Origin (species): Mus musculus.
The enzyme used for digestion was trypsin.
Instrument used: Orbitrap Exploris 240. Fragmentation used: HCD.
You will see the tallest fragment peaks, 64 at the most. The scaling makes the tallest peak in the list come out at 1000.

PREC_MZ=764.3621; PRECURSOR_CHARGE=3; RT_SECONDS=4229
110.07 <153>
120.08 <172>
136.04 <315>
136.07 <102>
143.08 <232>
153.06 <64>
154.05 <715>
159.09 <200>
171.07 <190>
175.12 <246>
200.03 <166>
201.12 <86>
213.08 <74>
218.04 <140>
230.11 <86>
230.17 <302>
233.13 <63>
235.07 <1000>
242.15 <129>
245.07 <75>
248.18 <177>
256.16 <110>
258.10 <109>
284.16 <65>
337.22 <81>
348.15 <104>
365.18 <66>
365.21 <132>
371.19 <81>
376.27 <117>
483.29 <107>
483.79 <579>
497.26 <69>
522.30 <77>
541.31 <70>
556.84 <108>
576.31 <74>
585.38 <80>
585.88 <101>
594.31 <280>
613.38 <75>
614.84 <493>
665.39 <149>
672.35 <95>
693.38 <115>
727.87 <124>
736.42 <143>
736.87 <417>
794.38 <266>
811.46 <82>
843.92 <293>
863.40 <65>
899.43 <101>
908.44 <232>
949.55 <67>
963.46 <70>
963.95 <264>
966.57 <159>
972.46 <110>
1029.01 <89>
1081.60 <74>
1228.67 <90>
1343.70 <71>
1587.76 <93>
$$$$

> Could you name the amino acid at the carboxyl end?
The residue is arginine (R).

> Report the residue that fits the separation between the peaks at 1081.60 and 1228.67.
The match is phenylalanine (F): gap 147.07, residue mass 147.07.

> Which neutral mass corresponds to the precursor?
2290.064 Da [(m/z − 1.00728) × 3].

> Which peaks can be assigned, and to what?
y1 +R	175.12
y4 +LSF	522.30
y6 +SK(tmt)	966.57
y6^2	483.79
y7 +D	1081.60
y7^2	541.31
y8 +F	1228.67
y8^2	614.84
y9 +D	1343.70
y9^2	672.35
y10^2 +E	736.87
y11 +D	1587.76
y11^2	794.38
y12^2 +V	843.92
y13^2 +E	908.44
y14^2 +Q	972.46
y15^2 +I	1029.01
b2 +SM(ox)	235.07
b3 +I	348.15
y6-NH3	949.55
y10-H2O^2	727.87
y13-H2O^2	899.43
y14-H2O^2	963.46
y14-NH3^2	963.95
b2-CH4SO	171.07
b3-CH4SO	284.16
int. LS	201.12
int. QE-CO	230.11
int. IQ	242.15
int. DE	245.07
int. QE	258.10
int. IQE	371.19
Imm-F	120.08
tag ion	230.17

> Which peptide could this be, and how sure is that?
SM(ox)IQEVDEDFDSK(tmt)LSFR - 0.99

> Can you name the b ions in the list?
b2 and b3.

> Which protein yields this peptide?
EF-hand domain-containing protein D2 (Efhd2, Q9D8Y0), residues 135 to 151.